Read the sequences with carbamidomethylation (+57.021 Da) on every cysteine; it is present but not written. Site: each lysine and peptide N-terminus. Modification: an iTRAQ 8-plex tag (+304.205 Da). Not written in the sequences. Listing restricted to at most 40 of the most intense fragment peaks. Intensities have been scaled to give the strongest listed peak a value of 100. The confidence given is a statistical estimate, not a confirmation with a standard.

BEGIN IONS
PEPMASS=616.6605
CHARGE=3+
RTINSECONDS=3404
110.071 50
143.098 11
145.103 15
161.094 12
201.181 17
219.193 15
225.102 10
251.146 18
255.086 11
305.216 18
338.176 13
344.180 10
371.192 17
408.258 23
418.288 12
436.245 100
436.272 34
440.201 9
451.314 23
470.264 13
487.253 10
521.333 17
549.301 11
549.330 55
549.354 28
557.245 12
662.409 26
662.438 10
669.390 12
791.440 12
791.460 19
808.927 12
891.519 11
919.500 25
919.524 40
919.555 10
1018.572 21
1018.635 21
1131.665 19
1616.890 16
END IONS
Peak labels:
110.071: imm. H
161.094: y2
251.146: int(LH)
408.258: a1
436.245: b1
521.333: a2
549.330: b2
662.409: b3
669.390: b9-H2O++
791.460: b4
808.927: b11++
891.519: a5
919.524: b5
1018.572: b6
1131.665: b7
1616.890: b11
Candidate: MILEQVLHSFNAAA
Certainty: 0.99
Close rivals: n/a
Modified residues: only the fixed ones
Chemical formula: C76[13C]7H134N21[15N]O23S
Monoisotopic mass: 1846.9918 Da
Mass error: -17.4 ppm
Share of listed intensity explained: 55%
Order not shown by the fragments: H8-N11

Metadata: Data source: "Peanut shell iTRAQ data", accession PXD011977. The biological material was derived from Arachis hypogaea. Sample details: run type: fraction series; material: shell; extract: high-pH reversed-phase peptide fraction; itraq channels: mixed treatment conditions. Digestion: trypsin. Acquisition was done on TripleTOF 5600.